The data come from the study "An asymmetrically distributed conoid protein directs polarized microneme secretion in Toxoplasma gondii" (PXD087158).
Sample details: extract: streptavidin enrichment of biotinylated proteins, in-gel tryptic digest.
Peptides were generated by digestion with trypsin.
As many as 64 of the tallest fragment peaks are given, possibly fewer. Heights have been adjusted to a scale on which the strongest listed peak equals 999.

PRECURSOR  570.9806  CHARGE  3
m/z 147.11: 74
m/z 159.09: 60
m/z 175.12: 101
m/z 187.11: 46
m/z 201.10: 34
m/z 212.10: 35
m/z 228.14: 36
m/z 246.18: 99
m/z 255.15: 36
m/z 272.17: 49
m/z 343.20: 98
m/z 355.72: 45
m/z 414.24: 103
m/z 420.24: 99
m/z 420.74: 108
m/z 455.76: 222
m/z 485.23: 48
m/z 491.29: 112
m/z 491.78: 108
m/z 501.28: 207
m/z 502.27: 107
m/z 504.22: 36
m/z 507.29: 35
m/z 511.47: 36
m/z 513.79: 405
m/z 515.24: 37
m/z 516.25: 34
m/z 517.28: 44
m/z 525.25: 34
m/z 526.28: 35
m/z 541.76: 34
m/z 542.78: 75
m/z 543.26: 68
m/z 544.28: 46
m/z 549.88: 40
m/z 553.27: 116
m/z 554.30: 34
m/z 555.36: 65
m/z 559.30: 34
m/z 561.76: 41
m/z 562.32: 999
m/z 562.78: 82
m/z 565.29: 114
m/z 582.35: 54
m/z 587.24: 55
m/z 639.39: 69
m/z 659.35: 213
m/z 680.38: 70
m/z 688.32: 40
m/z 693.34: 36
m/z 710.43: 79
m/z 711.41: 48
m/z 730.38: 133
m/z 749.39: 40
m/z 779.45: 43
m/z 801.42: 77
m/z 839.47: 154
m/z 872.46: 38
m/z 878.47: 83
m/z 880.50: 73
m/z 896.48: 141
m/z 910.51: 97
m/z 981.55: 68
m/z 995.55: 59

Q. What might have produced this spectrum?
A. RLQLAGAEAAASASAAPR (99%)

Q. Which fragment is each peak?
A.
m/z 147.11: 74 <n/a>
m/z 159.09: 60 <n/a>
m/z 175.12: 101 <y1>
m/z 187.11: 46 <n/a>
m/z 201.10: 34 <n/a>
m/z 212.10: 35 <n/a>
m/z 228.14: 36 <n/a>
m/z 246.18: 99 <n/a>
m/z 255.15: 36 <y2-17>
m/z 272.17: 49 <n/a>
m/z 343.20: 98 <n/a>
m/z 355.72: 45 <b7(2+)>
m/z 414.24: 103 <y4>
m/z 420.24: 99 <b8(2+)>
m/z 420.74: 108 <n/a>
m/z 455.76: 222 <b9(2+)>
m/z 485.23: 48 <n/a>
m/z 491.29: 112 <n/a>
m/z 491.78: 108 <n/a>
m/z 501.28: 207 <y5>
m/z 502.27: 107 <n/a>
m/z 504.22: 36 <n/a>
m/z 507.29: 35 <n/a>
m/z 511.47: 36 <n/a>
m/z 513.79: 405 <n/a>
m/z 515.24: 37 <n/a>
m/z 516.25: 34 <n/a>
m/z 517.28: 44 <n/a>
m/z 525.25: 34 <n/a>
m/z 526.28: 35 <n/a>
m/z 541.76: 34 <n/a>
m/z 542.78: 75 <n/a>
m/z 543.26: 68 <n/a>
m/z 544.28: 46 <n/a>
m/z 549.88: 40 <n/a>
m/z 553.27: 116 <n/a>
m/z 554.30: 34 <y6-18>
m/z 555.36: 65 <n/a>
m/z 559.30: 34 <n/a>
m/z 561.76: 41 <n/a>
m/z 562.32: 999 <n/a>
m/z 562.78: 82 <n/a>
m/z 565.29: 114 <n/a>
m/z 582.35: 54 <n/a>
m/z 587.24: 55 <n/a>
m/z 639.39: 69 <n/a>
m/z 659.35: 213 <y7>
m/z 680.38: 70 <n/a>
m/z 688.32: 40 <n/a>
m/z 693.34: 36 <n/a>
m/z 710.43: 79 <b7>
m/z 711.41: 48 <n/a>
m/z 730.38: 133 <y8>
m/z 749.39: 40 <n/a>
m/z 779.45: 43 <n/a>
m/z 801.42: 77 <y9>
m/z 839.47: 154 <b8>
m/z 872.46: 38 <y10>
m/z 878.47: 83 <n/a>
m/z 880.50: 73 <n/a>
m/z 896.48: 141 <n/a>
m/z 910.51: 97 <b9>
m/z 981.55: 68 <b10>
m/z 995.55: 59 <n/a>

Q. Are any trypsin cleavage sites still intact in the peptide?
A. 1, located after R1.

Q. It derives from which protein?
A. Uncharacterized protein (TGME49_229640, S8F075), residues 310 to 327.

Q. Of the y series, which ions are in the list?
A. y1, y4, y5, y7, y8, y9 and y10.

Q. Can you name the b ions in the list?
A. b7, b8, b9 and b10.